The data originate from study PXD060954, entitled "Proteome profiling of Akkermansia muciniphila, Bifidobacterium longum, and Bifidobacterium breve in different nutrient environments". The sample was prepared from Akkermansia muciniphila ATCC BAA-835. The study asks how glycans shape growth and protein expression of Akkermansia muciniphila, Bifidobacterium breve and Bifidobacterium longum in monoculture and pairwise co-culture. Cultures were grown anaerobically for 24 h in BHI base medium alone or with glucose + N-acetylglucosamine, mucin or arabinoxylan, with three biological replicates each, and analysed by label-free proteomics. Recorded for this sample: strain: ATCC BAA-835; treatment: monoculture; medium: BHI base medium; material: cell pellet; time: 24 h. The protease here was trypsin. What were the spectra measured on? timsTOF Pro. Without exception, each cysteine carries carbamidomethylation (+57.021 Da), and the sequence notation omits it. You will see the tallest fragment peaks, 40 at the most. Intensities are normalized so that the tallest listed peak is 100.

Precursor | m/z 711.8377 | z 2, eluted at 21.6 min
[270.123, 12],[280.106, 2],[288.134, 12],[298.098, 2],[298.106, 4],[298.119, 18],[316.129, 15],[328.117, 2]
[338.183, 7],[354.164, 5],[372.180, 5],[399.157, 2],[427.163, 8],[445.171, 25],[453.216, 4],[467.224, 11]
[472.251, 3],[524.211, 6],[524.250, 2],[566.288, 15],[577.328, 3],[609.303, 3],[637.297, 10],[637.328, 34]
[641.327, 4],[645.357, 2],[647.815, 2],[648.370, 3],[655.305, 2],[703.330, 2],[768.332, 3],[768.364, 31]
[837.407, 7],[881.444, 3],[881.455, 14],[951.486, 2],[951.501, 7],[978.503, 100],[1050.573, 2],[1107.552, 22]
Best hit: EWEPLMAVEYR
Estimated probability: 0.99
Also possible: none in contention
Monoisotopic mass: 1421.6649 Da
Error: -2.9 ppm
Bonds covered: 8 of 10
Protein match: Uncharacterized protein (Amuc_1086, B2UR27)
Precursor neutral mass: 1421.661 Da
Stretches of unproven order: E1-W2, Y10-R11
Explained peaks: 338.183 -> y_2, 467.224 -> y_3, 566.288 -> y_4, 637.328 -> y_5, 768.364 -> y_6, 881.455 -> y_7, 978.503 -> y_8, 1107.552 -> y_9, 316.129 -> b_2, 445.171 -> b_3, 655.305 -> b_5, 298.119 -> b_2-H2O, 427.163 -> b_3-H2O, 524.211 -> b_4-H2O, 637.297 -> b_5-H2O, 768.332 -> b_6-H2O, 288.134 -> a_2, 703.330 -> p-NH3²⁺, 641.327 -> int PLMAVE